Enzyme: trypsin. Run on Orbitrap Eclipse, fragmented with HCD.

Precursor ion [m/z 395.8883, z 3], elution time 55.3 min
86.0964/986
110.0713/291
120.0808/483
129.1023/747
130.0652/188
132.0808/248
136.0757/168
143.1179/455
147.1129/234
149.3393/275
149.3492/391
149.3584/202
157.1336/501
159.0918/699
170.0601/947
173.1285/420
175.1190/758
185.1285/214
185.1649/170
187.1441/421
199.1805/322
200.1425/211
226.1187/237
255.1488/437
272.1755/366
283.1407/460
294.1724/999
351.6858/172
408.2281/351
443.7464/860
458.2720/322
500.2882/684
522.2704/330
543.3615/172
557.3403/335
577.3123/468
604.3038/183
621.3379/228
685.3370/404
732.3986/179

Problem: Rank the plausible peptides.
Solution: WLAIDANARR
Certainty: secure

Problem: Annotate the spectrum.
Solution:
175.1190: y1
294.1724: y5++
351.6858: y6++
408.2281: y7++
443.7464: y8++
500.2882: y9++
685.3370: y6-NH3
272.1755: a2
86.0964: Imm-L/I
159.0918: Imm-W

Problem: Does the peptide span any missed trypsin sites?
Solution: 1: after R9.